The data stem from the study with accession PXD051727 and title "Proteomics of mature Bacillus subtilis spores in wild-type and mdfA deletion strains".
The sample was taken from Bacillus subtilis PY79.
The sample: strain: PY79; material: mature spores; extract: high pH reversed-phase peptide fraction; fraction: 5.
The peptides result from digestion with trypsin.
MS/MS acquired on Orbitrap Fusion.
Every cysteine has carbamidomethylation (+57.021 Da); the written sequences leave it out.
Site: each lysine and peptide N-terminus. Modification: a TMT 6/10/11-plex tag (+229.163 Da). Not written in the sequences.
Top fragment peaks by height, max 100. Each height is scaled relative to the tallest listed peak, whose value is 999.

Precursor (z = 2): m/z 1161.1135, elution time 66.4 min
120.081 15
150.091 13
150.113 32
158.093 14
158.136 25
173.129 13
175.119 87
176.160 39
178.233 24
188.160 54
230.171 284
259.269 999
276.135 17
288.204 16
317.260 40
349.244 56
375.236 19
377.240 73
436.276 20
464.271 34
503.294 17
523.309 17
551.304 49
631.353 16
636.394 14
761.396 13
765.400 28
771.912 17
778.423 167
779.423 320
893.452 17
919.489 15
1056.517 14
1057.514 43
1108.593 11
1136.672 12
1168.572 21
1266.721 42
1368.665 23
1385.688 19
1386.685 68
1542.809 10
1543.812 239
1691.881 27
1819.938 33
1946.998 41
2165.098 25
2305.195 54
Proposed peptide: FSSLDKEYDFQQSIR
Probability: 0.99
Molecular formula: C99[13C]8H163N23[15N]2O32
Monoisotopic mass: 2320.2105 Da
Mass error: +0.8 ppm
From protein: Uncharacterized protein YozQ (yozQ, Q7WY68)
Neutral mass: 2320.212 Da
Fragment ions: Imm-F 120.081, y1-NH3 158.093, y1 175.119, intact tag 230.171, y2 288.204, a1 349.244, y3 375.236, b1 377.240, a2 436.276, b2 464.271, y4 503.294, a3 523.309, b3 551.304, y5 631.353, int. DKEY 765.400, y10 2+ 771.912, y6 778.423, b5 779.423, y7 893.452, y8 1056.517, b6 1136.672, y10 1542.809, b9 1543.812, b12 1946.998